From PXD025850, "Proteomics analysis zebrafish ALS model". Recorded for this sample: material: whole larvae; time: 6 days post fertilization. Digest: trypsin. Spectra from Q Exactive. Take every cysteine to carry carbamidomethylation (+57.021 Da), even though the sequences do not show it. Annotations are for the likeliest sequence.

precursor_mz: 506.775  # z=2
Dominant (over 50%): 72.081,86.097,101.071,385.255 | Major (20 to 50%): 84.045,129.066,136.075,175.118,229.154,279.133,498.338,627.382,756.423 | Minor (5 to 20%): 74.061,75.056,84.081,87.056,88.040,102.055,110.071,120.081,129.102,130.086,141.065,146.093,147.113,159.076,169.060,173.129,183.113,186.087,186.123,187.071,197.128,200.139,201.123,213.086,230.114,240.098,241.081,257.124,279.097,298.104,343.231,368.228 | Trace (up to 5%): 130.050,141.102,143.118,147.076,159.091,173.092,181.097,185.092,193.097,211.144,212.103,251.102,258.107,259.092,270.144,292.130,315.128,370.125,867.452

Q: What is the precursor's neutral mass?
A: By the relation M = (m/z − 1.00728) × 2, M is 1011.535 Da.

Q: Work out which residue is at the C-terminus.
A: R = arginine.

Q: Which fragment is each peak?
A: 175.118 [y1] | 385.255 [y3] | 498.338 [y4] | 627.382 [y5] | 756.423 [y6] | 129.066 [b2] | 257.124 [b3] | 368.228 [y3-NH3] | 867.452 [y7-NH3] | 240.098 [b3-NH3] | 101.071 [a2] | 186.087 [internal GQ] | 211.144 [internal IP] | 230.114 [internal QE-CO] | 241.081 [internal EE-H2O] | 258.107 [internal QE] | 259.092 [internal EE] | 315.128 [internal GQE] | 84.045 [Imm-E-H2O] | 86.097 [Imm-L/I] | 102.055 [Imm-E]

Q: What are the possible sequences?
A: AGQEEIPIR
Posterior probability: 99%

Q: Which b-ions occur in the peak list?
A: b2 and b3.